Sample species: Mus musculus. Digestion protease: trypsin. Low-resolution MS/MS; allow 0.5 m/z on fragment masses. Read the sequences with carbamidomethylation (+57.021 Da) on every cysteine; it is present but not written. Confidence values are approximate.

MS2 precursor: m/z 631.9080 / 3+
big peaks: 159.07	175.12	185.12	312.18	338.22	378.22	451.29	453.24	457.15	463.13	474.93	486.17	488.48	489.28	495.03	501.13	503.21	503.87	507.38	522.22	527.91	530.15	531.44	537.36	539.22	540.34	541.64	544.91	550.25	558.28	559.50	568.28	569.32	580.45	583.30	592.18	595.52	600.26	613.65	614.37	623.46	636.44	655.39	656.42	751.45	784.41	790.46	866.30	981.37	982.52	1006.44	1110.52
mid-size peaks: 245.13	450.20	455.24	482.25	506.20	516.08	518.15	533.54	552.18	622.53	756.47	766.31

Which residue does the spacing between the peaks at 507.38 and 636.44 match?
The residue matching the gap of 129.06 is glutamate (E), residue mass 129.04.

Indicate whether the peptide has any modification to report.
No reportable modification.

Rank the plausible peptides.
{"HSLDSDEEDDDEEGSSK": "very high"}

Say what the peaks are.
b6 = 655.39 | b7 = 784.41 | y5 = 507.38 | y9 = 981.37 | b4 = 453.24 | b3 = 338.22 | y8 = 866.30 | y4 = 378.22 | b6+i = 656.42 | b5 = 540.34 | b8^2 = 457.15 | y7 = 751.45 | y9+i = 982.52 | y10 = 1110.52 | y6 = 636.44 | a7 = 756.47 | y9-H2O^2 = 482.25 | b7-H2O = 766.31

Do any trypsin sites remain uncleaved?
Zero.